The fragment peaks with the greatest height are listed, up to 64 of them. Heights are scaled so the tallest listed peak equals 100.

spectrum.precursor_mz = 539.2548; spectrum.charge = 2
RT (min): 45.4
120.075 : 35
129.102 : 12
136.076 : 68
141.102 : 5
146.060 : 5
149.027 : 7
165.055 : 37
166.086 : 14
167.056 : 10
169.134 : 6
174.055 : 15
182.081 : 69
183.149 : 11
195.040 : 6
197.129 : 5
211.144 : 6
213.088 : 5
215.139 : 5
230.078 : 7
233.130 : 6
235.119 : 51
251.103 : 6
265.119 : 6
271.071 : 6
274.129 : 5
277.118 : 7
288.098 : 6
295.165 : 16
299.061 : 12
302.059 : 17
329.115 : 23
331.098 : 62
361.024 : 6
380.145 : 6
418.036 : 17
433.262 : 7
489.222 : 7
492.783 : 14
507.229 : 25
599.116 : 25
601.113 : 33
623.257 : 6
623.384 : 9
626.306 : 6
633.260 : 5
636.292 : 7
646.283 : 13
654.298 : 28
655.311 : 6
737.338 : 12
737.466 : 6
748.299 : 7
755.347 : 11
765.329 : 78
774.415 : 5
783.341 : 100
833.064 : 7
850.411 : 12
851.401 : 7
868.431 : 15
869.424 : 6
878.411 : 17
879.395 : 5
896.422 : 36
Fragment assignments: 136.076 is imm Y; 182.081 is y1+; 235.119 is b2+; 277.118 is int. FE; 295.165 is y2+; 489.222 is b5-H2O+; 507.229 is b5+; 626.306 is a6+; 636.292 is b6-H2O+; 646.283 is int. PTNGFE; 654.298 is b6+; 755.347 is a7+; 765.329 is b7-H2O+; 783.341 is b7+; 868.431 is a8+; 878.411 is b8-H2O+; 879.395 is b8-NH3+; 896.422 is b8+
Possible peptides: {"HPTNGFELY": 0.99}
Chemical formula: C50H68N12O15
Calculated monoisotopic mass: 1076.4927 Da
Explained intensity: 51%
Backbone bonds with an ion: 5 of 8
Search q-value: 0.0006
From protein: Inositol hexakisphosphate and diphosphoinositol-pentakisphosphate kinase 2 (PPIP5K2, O43314)
Location: 1114-1122
Organism: Homo sapiens

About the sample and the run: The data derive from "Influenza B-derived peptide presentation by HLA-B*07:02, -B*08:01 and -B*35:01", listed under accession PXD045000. The analysed material came from Homo sapiens. The sample: strain: C1R.B*35:01; material: B-lymphoblastoid cells; genotype: transfected with HLA-B*35:01; treatment: uninfected; extract: HLA class I peptides immunopurified with W6/32 antibody; fraction: pool 1. No protease was added before measurement. Source instrument: Q Exactive.